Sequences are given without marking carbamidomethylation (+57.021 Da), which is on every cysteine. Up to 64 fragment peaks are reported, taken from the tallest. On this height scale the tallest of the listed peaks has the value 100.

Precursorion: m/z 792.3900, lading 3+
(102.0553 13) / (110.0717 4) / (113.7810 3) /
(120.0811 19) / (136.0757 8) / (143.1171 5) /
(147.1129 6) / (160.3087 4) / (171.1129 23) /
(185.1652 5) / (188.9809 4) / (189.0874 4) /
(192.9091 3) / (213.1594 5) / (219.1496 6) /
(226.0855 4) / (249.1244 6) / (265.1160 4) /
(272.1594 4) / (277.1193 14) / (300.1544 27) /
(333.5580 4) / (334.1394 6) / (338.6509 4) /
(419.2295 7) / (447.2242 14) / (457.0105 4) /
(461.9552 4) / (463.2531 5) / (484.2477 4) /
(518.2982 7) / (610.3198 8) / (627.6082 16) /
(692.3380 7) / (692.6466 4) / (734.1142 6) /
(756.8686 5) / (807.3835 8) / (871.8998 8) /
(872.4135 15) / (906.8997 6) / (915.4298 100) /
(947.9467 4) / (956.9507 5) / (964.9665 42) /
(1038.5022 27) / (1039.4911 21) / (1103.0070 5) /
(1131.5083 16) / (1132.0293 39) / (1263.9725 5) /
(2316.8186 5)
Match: LGEFVSETESRGSESGIFTNTK
Certainty: fairly high, 90%
Mods: none; Error: +8.1 ppm; Bond coverage: 12 of 21; Protein's organism: Homo sapiens; Precursor neutral mass: 2374.148 Da
Peak annotations:
(102.0553 13) [immonium E] / (110.0717 4) [?] / (113.7810 3) [?] /
(120.0811 19) [immonium F] / (136.0757 8) [?] / (143.1171 5) [a2] /
(147.1129 6) [y1] / (160.3087 4) [?] / (171.1129 23) [b2] /
(185.1652 5) [?] / (188.9809 4) [?] / (189.0874 4) [?] /
(192.9091 3) [?] / (213.1594 5) [?] / (219.1496 6) [?] /
(226.0855 4) [?] / (249.1244 6) [int(FT)] / (265.1160 4) [?] /
(272.1594 4) [a3] / (277.1193 14) [int(EF)] / (300.1544 27) [b3] /
(333.5580 4) [?] / (334.1394 6) [int(GEF)] / (338.6509 4) [?] /
(419.2295 7) [a4] / (447.2242 14) [b4] / (457.0105 4) [?] /
(461.9552 4) [?] / (463.2531 5) [y4] / (484.2477 4) [?] /
(518.2982 7) [?] / (610.3198 8) [y5] / (627.6082 16) [?] /
(692.3380 7) [y13++] / (692.6466 4) [?] / (734.1142 6) [?] /
(756.8686 5) [y14++] / (807.3835 8) [y15++] / (871.8998 8) [y16++] /
(872.4135 15) [?] / (906.8997 6) [y17-NH3++] / (915.4298 100) [y17++] /
(947.9467 4) [b18-H2O++] / (956.9507 5) [b18++] / (964.9665 42) [y18++] /
(1038.5022 27) [y19++] / (1039.4911 21) [?] / (1103.0070 5) [y20++] /
(1131.5083 16) [y21++] / (1132.0293 39) [?] / (1263.9725 5) [?] /
(2316.8186 5) [?]

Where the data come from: Material from Homo sapiens was analysed. Sample conditions: material: formalin-fixed paraffin-embedded tumor tissue; clinical group: diffuse large B-cell lymphoma; mixed: patient tumor and super-SILAC cell line standard; extract: tryptic peptides, strong anion exchange fractionation. Ion dissociation was performed by HCD.